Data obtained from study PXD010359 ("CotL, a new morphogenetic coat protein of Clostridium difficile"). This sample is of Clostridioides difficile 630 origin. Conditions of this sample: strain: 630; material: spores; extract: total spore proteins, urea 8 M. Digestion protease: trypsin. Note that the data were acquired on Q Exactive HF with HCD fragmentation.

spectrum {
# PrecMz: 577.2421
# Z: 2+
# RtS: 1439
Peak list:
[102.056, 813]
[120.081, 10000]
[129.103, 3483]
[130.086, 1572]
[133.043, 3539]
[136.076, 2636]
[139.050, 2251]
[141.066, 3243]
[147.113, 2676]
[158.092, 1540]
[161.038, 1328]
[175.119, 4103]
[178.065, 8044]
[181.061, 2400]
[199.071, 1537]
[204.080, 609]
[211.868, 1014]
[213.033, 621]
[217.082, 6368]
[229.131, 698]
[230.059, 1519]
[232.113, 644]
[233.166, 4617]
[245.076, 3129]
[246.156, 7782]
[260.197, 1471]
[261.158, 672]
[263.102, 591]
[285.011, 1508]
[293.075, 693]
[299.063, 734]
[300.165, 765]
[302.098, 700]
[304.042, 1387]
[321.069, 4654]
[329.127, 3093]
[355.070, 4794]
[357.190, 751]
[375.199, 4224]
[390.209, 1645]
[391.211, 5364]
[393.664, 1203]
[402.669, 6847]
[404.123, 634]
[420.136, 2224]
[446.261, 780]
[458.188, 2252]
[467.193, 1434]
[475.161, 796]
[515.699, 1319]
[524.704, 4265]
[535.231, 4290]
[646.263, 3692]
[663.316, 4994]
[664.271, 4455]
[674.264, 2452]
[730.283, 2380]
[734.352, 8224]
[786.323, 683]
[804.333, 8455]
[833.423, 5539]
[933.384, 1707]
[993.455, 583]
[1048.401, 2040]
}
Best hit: C(cam)C(cam)VAGC(cam)GEIK
Reliability: very strong, 99%
Intensity explained: 23%
Backbone bonds with an ion: 7 of 9
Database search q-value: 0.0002
Source protein: Pyruvate, phosphate dikinase (ppdK, Q181Z4)
Residues: 466-475
Taxon: Clostridioides difficile
Residues the ladder does not order: G5-C6, G7-E8
Annotation: 102.056: imm. E, 129.103: y1-H2O, 130.086: y1-NH3, 133.043: a1, 147.113: y1, 260.197: y2, 293.075: a2, 321.069: b2, 404.123: internal GC(cam)GE, 420.136: b3, 446.261: y4, 663.316: y6, 734.352: y7, 833.423: y8, 993.455: y9